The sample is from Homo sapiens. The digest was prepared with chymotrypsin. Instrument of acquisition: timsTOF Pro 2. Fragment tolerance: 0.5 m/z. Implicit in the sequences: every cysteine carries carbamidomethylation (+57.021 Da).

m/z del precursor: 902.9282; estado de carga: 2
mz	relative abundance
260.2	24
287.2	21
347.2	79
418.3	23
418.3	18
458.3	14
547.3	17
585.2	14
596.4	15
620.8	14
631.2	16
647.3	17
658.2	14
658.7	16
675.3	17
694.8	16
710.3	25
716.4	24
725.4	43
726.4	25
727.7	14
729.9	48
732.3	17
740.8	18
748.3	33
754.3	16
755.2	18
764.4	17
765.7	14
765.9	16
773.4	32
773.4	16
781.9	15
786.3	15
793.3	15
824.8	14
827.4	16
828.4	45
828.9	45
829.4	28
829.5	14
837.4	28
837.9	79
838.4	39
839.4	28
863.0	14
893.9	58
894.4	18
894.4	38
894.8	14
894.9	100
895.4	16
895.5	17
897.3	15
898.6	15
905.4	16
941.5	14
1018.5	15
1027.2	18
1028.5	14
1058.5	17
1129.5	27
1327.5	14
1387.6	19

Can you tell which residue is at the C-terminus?
Leucine or isoleucine, symbol L/I.

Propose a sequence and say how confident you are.
* RTAGPLESSETEEASQL, 98%

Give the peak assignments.
y2: 260.2
y3: 347.2
y4: 418.3
y5: 547.3
b6: 596.4
b7: 725.4
b7 M+1: 726.4
b14(2+): 729.9
b15(2+): 773.4
b16(2+): 837.4
precursor-H2O(2+): 893.9
b11: 1129.5
b13: 1387.6

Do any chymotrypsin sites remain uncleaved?
1 in total, after L6.

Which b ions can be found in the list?
b6, b7, b11, b13, b14, b15 and b16.

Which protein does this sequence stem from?
Ribosome-binding protein 1 (RRBP1, Q9P2E9), residues 1333 to 1349.

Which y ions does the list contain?
y2, y3, y4 and y5.